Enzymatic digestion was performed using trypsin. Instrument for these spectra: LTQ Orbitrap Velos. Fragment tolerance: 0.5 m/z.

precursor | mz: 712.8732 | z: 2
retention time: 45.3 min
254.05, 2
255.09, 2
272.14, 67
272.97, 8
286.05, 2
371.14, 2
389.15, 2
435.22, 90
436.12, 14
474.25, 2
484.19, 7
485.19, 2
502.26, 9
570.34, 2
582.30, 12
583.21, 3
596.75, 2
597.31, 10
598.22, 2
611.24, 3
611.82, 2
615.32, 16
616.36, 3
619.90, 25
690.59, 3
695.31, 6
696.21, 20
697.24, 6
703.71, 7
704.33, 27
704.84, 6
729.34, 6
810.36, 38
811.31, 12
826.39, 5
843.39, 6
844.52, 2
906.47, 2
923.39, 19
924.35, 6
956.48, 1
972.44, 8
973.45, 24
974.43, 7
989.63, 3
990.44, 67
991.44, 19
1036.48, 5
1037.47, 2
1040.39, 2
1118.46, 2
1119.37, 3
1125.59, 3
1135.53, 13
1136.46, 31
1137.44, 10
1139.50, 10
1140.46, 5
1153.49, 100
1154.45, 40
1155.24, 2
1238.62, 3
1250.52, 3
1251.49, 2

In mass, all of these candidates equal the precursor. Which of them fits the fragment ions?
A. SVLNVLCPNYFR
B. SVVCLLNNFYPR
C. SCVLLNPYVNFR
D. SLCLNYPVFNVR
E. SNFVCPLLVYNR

SVVCLLNNFYPR, choice B.

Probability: 99%
Assignments: y2 = 272.14, b3 = 286.05, b4-H2O = 371.14, b4 = 389.15, y3 = 435.22, y3 isotope = 436.12, b5-H2O = 484.19, b5 = 502.26, y9 2+ = 570.34, y4 = 582.30, y4 isotope = 583.21, b6-H2O = 597.31, b6-H2O isotope = 598.22, b6 = 615.32, b6 isotope = 616.36, y10 2+ = 619.90, y5 = 696.21, y5 isotope = 697.24, b7 = 729.34, y6 = 810.36, y6 isotope = 811.31, b8-NH3 = 826.39, b8 = 843.39, b8 isotope = 844.52, y7 = 923.39, y7 isotope = 924.35, b9-H2O = 972.44, b9-NH3 = 973.45, b9-NH3 isotope = 974.43, b9 = 990.44, b9 isotope = 991.44, y8 = 1036.48, y8 isotope = 1037.47, a10 = 1125.59, b10-H2O = 1135.53, b10-NH3 = 1136.46, b10-NH3 isotope = 1137.44, y9 = 1139.50, y9 isotope = 1140.46, b10 = 1153.49, b10 isotope = 1154.45, y10 = 1238.62, b11 = 1250.52, b11 isotope = 1251.49